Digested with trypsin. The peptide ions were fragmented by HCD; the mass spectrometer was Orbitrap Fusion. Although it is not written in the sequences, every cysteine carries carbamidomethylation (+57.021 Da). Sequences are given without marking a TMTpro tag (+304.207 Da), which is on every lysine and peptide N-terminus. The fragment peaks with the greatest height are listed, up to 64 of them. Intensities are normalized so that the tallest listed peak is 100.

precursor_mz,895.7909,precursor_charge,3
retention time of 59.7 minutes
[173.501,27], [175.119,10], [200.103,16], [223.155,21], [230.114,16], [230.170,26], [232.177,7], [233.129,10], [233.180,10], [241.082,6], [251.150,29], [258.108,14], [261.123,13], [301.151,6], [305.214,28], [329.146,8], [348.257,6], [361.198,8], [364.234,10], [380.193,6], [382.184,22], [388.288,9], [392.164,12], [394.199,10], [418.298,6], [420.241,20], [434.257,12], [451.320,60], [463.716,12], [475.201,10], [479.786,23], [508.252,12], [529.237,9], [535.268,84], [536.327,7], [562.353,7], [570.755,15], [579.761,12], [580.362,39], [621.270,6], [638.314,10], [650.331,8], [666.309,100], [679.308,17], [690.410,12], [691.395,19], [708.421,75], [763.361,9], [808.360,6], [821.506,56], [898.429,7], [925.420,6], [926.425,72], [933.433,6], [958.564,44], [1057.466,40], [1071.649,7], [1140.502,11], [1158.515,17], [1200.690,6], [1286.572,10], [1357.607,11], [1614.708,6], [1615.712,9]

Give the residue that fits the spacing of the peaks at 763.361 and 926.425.
Difference 163.064, in line with tyrosine (Y) (residue mass 163.063).

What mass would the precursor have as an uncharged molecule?
From (m/z − 1.00728) × 3 we get 2684.351 Da.

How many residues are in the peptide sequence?
The peptide is 17 residues long.

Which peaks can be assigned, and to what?
451.320 y1
580.362 y2
708.421 y3
821.506 y4
958.564 y5
479.786 y5^2
1071.649 y6
536.327 y6^2
1200.690 y7
420.241 b1
535.268 b2
666.309 b3
763.361 b4
926.425 b5
1057.466 b6
1158.515 b7
1286.572 b8
1357.607 b9
1614.708 b11
562.353 y2-H2O
690.410 y3-H2O
691.395 y3-NH3
1140.502 b7-H2O
638.314 a3
898.429 a5
200.103 internal-QA
223.155 internal-IH-CO
230.114 internal-TQ
233.129 internal-PY-CO
251.150 internal-IH
258.108 internal-QE
261.123 internal-PY
301.151 internal-TQA
329.146 internal-AQE
364.234 internal-IHL
380.193 internal-EIH
392.164 internal-MPY
508.252 internal-QEIH
621.270 internal-PYMTQ
305.214 tag ion
1615.712 b11 13C

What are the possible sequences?
DDMPYMTQAQEIHLQEK
Conf.: 99%
Could also be: n/a

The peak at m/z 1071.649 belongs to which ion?
The peak at m/z 1071.649 is the ion y6, which here means the last 6 residues (IHLQEK), charge 1+.

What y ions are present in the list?
y1, y2, y3, y4, y5, y6 and y7.

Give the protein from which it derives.
Transient receptor potential cation channel subfamily M member 3 (Trpm3, A0A8I6ALW5), residues 831 to 847 (shared; other genes: 1).

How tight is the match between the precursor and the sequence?
The calculated value is m/z 895.7884, and the resulting error is +2.7 ppm.